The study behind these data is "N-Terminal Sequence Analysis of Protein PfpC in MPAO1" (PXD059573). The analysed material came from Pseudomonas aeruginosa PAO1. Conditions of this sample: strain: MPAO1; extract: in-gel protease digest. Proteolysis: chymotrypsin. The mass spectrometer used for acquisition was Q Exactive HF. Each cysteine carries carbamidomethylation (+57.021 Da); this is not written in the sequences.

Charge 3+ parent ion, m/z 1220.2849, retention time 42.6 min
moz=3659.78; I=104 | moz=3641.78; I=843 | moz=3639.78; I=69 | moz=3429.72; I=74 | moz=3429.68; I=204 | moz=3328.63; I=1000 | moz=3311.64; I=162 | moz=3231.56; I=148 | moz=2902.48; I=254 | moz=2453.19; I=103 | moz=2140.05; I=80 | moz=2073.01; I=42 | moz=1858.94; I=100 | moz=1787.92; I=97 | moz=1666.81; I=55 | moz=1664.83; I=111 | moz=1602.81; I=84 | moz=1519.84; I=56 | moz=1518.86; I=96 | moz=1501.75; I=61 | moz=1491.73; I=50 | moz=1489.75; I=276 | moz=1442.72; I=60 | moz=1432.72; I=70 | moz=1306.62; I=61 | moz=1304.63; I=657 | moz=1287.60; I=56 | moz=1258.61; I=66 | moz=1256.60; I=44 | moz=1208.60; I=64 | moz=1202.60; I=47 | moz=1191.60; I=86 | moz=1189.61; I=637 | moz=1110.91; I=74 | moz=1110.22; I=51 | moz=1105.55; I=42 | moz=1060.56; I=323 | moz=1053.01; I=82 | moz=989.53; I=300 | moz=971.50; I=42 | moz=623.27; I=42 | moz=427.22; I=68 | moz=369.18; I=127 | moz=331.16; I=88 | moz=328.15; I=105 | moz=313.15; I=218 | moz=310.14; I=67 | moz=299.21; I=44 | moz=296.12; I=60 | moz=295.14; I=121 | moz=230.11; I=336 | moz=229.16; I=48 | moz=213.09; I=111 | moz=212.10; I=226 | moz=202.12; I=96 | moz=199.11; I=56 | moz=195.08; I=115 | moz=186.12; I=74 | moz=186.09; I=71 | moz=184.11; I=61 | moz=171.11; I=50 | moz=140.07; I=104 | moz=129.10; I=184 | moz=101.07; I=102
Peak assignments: [(101.07, "a1"), (171.11, "LG internal"), (186.09, "GQ internal"), (186.12, "GK internal"), (199.11, "TP internal"), (202.12, "a2"), (212.10, "b2-18"), (213.09, "b2-17"), (230.11, "b2"), (299.21, "LGK internal"), (310.14, "PTE-18 internal"), (313.15, "b3-18"), (328.15, "PTE internal"), (331.16, "b3"), (427.22, "PTEV internal"), (989.53, "y9"), (1060.56, "y10"), (1105.55, "b21-17^2+"), (1189.61, "y11"), (1287.60, "y12-17"), (1304.63, "y12"), (1432.72, "y13"), (1442.72, "y27-18^2+"), (1489.75, "y14"), (1602.81, "y15"), (1664.83, "y31^2+"), (1787.92, "y17"), (1858.94, "y18"), (2453.19, "b23-17"), (2902.48, "y27"), (3311.64, "y31-17"), (3328.63, "y31"), (3429.72, "y32")]
Candidate peptides:
- QTTPTEVTQITRDDTIAGQLGKN(deam)EAPSSRTSELL [90%]
Mods: deamidation on N23; Formula: C152H256N44O60; Calculated mass: 3657.8333 Da; Mass error: -0.1 ppm; Matched intensity: 65%; Protein: Putative 2C-like protein phosphatase (PA4673.14, C6JW52); Species: Pseudomonas aeruginosa